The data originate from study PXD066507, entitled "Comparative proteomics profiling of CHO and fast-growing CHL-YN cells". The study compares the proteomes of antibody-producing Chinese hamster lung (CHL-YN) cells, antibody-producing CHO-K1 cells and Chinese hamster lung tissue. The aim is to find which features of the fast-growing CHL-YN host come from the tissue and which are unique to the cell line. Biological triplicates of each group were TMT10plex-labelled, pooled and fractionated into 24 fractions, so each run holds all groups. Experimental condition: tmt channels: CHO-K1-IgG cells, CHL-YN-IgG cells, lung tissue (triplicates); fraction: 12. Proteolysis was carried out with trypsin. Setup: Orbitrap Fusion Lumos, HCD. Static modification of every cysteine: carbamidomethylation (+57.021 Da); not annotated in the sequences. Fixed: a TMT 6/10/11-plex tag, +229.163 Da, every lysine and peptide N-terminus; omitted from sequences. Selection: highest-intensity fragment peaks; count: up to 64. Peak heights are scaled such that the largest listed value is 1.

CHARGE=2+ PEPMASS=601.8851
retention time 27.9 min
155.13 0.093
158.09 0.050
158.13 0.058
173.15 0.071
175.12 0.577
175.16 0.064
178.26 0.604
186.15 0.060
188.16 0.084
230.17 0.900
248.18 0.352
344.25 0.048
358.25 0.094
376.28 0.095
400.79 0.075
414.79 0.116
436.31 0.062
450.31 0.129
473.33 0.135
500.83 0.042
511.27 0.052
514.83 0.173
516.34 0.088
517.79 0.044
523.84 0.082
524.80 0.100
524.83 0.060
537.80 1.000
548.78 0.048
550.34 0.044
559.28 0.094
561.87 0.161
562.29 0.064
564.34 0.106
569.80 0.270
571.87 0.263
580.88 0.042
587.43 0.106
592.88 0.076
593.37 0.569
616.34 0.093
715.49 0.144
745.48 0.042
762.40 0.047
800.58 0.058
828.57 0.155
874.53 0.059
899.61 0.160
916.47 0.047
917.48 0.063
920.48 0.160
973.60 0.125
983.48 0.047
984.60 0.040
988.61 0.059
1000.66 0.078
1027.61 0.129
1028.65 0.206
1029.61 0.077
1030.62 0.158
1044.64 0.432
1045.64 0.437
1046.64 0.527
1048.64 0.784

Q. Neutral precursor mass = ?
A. From (m/z − 1.00728) × 2 we get 1201.756 Da.

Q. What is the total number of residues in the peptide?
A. A total of 7 residues.

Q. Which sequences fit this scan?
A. {"KGALAER": "almost certain"}

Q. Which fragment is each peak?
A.
175.12 → y1+
616.34 → y6+
587.43 → b1+
715.49 → b3+
828.57 → b4+
414.79 → b4++
899.61 → b5+
450.31 → b5++
1028.65 → b6+
514.83 → b6++
158.09 → y1-NH3+
800.58 → a4+
1000.66 → a6+
592.88 → prec-H2O++
593.37 → prec-NH3++
230.17 → intact tag